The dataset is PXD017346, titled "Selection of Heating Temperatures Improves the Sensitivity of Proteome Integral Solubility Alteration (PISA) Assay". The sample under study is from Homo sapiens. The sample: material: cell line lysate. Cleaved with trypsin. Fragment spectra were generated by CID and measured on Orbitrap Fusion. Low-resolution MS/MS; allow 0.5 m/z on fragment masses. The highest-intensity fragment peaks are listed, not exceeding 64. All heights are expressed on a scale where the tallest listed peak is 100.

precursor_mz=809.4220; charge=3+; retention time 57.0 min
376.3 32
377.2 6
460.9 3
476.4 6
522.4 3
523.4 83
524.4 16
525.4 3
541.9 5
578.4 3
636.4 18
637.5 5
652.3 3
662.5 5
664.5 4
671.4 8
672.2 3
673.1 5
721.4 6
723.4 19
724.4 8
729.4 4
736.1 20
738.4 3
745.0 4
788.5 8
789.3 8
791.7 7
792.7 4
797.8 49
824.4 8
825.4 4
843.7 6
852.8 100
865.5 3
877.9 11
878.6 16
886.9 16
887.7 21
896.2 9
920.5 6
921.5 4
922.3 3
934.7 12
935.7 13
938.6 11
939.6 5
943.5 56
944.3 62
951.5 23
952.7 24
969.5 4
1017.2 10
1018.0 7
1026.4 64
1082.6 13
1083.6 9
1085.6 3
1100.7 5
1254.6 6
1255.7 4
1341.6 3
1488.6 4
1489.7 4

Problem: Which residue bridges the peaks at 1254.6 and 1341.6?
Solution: Between the peaks lies a gap of 87.0, matching serine (S), for which the residue mass is 87.0.

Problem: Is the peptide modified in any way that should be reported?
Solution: Yes: a TMT 6/10/11-plex tag on the N-terminus and a TMT 6/10/11-plex tag on K18.

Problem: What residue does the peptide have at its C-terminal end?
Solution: Lysine, i.e. K.

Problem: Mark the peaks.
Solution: y1 +K(+229.16) = 376.3, y2 +F = 523.4, y3 +L = 636.4, y4 +S = 723.4, y6 +NT = 938.6, y7 +F = 1085.6, y10++ +GDS = 673.1, y11++ +M = 738.4, b5 = 721.4, b7 +MV = 951.5, b8 +M = 1082.6, b10 +GD = 1254.6, b11 +S = 1341.6, b11++ = 671.4, b12 +F = 1488.6, b12++ = 745.0, b14++ +NT = 852.8, b15++ +S = 896.2, b16++ +L = 952.7, b17++ +F = 1026.4, y6-H2O = 920.5, y11-H2O++ = 729.4, b11-H2O++ = 662.5, b12-H2O++ = 736.1, b15-H2O++ = 886.9, b16-H2O++ = 943.5, b17-H2O++ = 1017.2, a6 or y5 = 824.4, y1 iso1 = 377.2, y2 iso1 = 524.4, y3 iso1 = 637.5, y4 iso1 = 724.4, y6-H2O iso1 = 921.5, y6 iso1 = 939.6, b8 iso1 = 1083.6, b10 iso1 = 1255.7, b12 iso1 = 1489.7

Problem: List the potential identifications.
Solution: (+229.16)-LTGGYMVMGDSFNTSLFK(+229.16) (prob. 99%)

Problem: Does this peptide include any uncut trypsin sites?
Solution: No, none.

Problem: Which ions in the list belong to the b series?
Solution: b5, b7, b8, b10, b11, b12, b14, b15, b16 and b17.